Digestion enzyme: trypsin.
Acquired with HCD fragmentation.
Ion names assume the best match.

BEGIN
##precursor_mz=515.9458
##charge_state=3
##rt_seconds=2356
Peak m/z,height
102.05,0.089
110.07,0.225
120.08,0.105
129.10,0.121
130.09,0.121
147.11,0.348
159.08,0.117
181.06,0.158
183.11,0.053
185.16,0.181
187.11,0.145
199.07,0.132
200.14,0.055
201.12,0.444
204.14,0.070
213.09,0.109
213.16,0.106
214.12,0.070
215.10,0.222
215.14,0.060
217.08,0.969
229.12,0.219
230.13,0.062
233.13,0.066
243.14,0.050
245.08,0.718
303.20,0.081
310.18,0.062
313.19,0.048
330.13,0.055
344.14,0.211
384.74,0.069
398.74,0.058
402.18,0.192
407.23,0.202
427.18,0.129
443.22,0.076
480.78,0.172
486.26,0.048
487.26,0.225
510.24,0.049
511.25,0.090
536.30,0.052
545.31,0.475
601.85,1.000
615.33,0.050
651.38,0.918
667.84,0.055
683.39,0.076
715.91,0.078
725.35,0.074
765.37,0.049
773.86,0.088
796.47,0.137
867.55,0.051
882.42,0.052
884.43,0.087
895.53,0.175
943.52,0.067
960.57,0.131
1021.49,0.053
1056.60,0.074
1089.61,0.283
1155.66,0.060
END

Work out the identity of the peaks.
147.11	y1 +K
310.18	y2 +Y
407.23	y3 +P
480.78	y8++
1089.61	y9 +E
545.31	y9++
601.85	y10++ +I
651.38	y11++ +V
715.91	y12++ +E
245.08	b2 +DE
344.14	b3 +V
129.10	y1-H2O
130.09	y1-NH3
536.30	y9-H2O++
217.08	a2
185.16	int. VI-CO
201.12	int. EV-CO
213.16	int. VI
215.14	int. IE-CO
229.12	int. EV
243.14	int. IE
102.05	imm E

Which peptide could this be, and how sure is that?
DEVIEAVRNLPYK
Confidence: near certain

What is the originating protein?
Collagen alpha-1(XIV) chain (COL14A1, Q05707), residues 219 to 231.

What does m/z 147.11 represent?
The ion y1 gives the peak at m/z 147.11; it corresponds to the last residue (K), charge 1+.

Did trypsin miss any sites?
No cut occurred after R8, so the count is 1.